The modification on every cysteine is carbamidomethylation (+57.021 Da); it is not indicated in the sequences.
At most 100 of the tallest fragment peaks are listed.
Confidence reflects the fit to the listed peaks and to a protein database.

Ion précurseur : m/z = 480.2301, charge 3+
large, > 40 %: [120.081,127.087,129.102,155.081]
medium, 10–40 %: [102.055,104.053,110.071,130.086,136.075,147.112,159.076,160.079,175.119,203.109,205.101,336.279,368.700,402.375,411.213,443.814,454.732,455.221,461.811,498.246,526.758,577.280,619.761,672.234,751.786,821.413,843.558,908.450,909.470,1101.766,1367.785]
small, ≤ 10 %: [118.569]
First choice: GPMTGSSGGDR(me2)GGFK [favoured]
Fragment matches: 104.053 [immonium M]; 120.081 [immonium F]; 127.087 [a2]; 129.102 [y1-H2O]; 130.086 [y1-NH3]; 147.112 [y1]; 155.081 [b2]; 159.076 [internal-TG]; 411.213 [y8^2]; 454.732 [y9^2]; 498.246 [y10^2]; 526.758 [y11^2]; 577.280 [y12^2]; 821.413 [y8]; 908.450 [y9]

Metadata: The biological material was derived from Homo sapiens. Digestion protease: trypsin. Note that the data were acquired on Q Exactive with HCD fragmentation.